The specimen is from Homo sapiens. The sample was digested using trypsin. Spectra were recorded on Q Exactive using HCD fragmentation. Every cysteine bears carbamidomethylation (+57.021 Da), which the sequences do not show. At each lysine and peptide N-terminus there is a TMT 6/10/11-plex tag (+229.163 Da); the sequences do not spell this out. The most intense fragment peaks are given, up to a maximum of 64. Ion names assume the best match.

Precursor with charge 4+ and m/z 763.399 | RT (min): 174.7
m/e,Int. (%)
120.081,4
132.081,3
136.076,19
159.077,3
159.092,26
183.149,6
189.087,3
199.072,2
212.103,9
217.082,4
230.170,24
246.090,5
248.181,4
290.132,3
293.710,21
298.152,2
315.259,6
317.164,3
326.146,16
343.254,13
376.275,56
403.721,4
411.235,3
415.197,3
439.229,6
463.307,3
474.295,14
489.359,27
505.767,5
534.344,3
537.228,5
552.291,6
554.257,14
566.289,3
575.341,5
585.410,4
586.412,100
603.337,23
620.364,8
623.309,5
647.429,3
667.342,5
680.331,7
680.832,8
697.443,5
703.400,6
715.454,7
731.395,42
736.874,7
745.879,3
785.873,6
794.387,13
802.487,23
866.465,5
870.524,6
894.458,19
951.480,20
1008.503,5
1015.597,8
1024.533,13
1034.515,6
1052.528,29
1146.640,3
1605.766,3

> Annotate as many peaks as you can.
376.28,y1
489.36,y2
586.41,y3
293.71,y3 2+
715.45,y4
802.49,y5
1015.60,y8
1146.64,y9
343.25,b1
474.30,b2
603.34,b3
731.40,b4
894.46,b5
951.48,b6
1052.53,b7
1605.77,b12
697.44,y4-H2O
1034.52,b7-H2O
315.26,a1
575.34,a3
703.40,a4
866.47,a5
1024.53,a7
159.08,int(GT)
189.09,int(SE-CO)
199.07,int(SE-H2O)
212.10,int(PN)
217.08,int(SE)
246.09,int(MGG)
326.15,int(PNN)
415.20,int(DIW)
439.23,int(PNNI)
554.26,int(PNNID)
667.34,int(PNNIDI)
136.08,imm Y
159.09,imm W
230.17,cleaved tag

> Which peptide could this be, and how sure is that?
LMEQYGTPNNIDIWMGGVSEPLK
Conf.: high